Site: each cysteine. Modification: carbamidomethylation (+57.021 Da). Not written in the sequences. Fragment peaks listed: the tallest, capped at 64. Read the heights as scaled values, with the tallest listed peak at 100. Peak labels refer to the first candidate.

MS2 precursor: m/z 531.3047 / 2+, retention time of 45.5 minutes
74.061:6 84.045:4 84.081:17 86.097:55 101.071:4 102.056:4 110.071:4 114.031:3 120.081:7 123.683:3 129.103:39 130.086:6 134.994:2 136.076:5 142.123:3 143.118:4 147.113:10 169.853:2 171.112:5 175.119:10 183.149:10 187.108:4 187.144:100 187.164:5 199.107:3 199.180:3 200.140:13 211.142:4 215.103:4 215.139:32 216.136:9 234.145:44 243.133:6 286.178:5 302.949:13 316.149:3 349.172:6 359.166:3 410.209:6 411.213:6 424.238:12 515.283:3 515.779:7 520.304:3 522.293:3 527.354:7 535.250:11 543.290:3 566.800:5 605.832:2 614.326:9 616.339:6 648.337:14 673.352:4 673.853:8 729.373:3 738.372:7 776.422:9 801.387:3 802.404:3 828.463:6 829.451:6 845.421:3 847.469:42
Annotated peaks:
* 147.113 = y1 +K
* 234.145 = y2 +S
* 349.172 = y3 +D
* 535.250 = y4 +W
* 648.337 = y5 +L
* 847.469 = y7 +AK
* 424.238 = y7++
* 215.139 = b2 +TI
* 286.178 = b3 +A
* 527.354 = b5 +KL
* 828.463 = b7 +WD
* 129.103 = y1-H2O
* 130.086 = y1-NH3
* 216.136 = y2-H2O
* 829.451 = y7-H2O
* 74.061 = a1
* 187.144 = a2
* 522.293 = precursor-H2O++
* 200.140 = internal-AK
* 543.290 = internal-KLWD
* 84.081 = imm(K-NH3)
* 86.097 = imm(L/I)
Leading candidate: TIAKLWDSK (0.99)
Modified residues: none
Share of listed intensity explained: 68%
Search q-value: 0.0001
Species: Homo sapiens
Order not fixed by the main ion series: T1-I2

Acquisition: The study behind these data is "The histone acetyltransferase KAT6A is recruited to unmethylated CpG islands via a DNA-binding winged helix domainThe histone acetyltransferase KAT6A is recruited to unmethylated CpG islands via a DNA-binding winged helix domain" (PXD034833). The sample was obtained from Homo sapiens. Affinity purification–mass spectrometry to identify interaction partners of the histone acetyltransferase KAT6A. FLAG-HA-tagged wild-type KAT6A, a winged helix WH1 KQ-AA DNA-binding mutant and a FLAG-HA-GFP control were stably expressed in HEK293 cells and immunoprecipitated, in biological triplicates. Sample details: strain: HEK293; material: cells; extract: FLAG immunoprecipitation. Protease for the digest: trypsin. Mass spectrometer Q Exactive HF, fragmentation HCD.